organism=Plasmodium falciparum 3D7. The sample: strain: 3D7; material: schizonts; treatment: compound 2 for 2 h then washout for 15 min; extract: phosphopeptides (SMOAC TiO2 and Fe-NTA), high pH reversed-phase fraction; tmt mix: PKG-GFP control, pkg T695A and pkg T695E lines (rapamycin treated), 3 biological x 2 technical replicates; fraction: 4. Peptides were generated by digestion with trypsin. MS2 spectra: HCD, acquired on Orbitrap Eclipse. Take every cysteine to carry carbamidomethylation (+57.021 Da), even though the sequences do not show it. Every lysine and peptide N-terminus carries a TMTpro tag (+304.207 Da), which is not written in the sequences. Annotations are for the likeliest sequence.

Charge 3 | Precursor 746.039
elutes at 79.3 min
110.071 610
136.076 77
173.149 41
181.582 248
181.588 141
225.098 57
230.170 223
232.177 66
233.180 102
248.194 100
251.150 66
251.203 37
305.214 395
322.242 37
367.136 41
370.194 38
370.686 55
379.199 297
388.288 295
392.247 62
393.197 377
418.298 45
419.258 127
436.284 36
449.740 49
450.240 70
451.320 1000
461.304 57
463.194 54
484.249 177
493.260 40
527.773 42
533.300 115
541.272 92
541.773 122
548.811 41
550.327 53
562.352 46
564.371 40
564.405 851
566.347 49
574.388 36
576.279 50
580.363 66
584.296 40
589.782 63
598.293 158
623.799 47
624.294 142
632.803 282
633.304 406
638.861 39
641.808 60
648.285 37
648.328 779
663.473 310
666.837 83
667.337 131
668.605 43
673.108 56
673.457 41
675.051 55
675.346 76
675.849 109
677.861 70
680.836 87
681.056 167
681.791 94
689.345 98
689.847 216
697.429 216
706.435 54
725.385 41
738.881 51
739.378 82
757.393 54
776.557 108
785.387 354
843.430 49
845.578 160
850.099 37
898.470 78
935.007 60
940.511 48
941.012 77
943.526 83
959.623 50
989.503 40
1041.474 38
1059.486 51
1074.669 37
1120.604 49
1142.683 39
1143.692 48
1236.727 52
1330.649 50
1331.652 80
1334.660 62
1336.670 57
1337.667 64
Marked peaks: 110.071 -> immonium H; 251.150 -> internal-HL; 305.214 -> tag ion; 367.136 -> internal-NDH; 393.197 -> b4++; 419.258 -> b1; 449.740 -> b5++; 451.320 -> y1; 484.249 -> b6-H3PO4++; 533.300 -> b2; 541.272 -> b7-H3PO4++; 541.773 -> b7-H3PO4++ M+1; 564.405 -> y2; 598.293 -> b8-H3PO4++; 648.328 -> b3; 663.473 -> y3; 681.791 -> b9-H3PO4++; 757.393 -> a4; 776.557 -> y4; 785.387 -> b4; 845.578 -> y5-H3PO4; 898.470 -> b5; 959.623 -> y6-H3PO4
Rank 1: NNDHLS(ph)NNS(ph)LVLK [99%]
PTMs: phosphorylation on S6 and phosphorylation on S9 | Molecular formula: C77[13C]14H154N22[15N]4O34P2 | Theoretical neutral mass: 2235.0947 Da | Cleavages seen: 9 of 12 | Precursor neutral mass: 2235.095 Da